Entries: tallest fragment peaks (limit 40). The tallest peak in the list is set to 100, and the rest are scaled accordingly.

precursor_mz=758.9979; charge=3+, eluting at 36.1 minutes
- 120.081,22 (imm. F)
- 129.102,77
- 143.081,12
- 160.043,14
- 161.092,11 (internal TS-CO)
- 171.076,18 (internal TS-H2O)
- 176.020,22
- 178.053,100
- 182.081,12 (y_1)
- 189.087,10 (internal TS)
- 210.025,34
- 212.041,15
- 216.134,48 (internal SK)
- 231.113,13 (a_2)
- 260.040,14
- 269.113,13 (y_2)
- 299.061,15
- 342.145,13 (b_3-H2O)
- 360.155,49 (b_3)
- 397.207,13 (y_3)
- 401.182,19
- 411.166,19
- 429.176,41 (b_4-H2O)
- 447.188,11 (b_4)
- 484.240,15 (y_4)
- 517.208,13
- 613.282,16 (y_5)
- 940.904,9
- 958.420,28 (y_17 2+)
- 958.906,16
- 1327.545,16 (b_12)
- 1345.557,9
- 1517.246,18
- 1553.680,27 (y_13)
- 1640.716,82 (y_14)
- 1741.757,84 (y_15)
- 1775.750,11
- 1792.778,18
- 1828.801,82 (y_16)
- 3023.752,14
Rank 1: [Gln->pyro-Glu]-QFTSSTSYNRGDSTFESKSY
Estimated probability: 99%
Mods: cyclisation to pyroglutamate on the N-terminus
Elemental formula: C98H139N25O38
Error: +0.3 ppm
Explained intensity: 58%
Backbone bonds with an ion: 11 of 19
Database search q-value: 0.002
Protein match: Fibrinogen alpha chain (FGA, P02671)
Species: Homo sapiens
Order not shown by the fragments: Q1-T3, Y8-D12, S13-F15

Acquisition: Sample source (organism): Homo sapiens. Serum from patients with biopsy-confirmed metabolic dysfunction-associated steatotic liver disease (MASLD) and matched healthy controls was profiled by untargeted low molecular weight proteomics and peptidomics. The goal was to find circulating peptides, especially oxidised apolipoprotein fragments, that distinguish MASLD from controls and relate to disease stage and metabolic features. Sample details: material: serum. Enzyme field: none; sample not digested. Analysis was carried out on Q Exactive.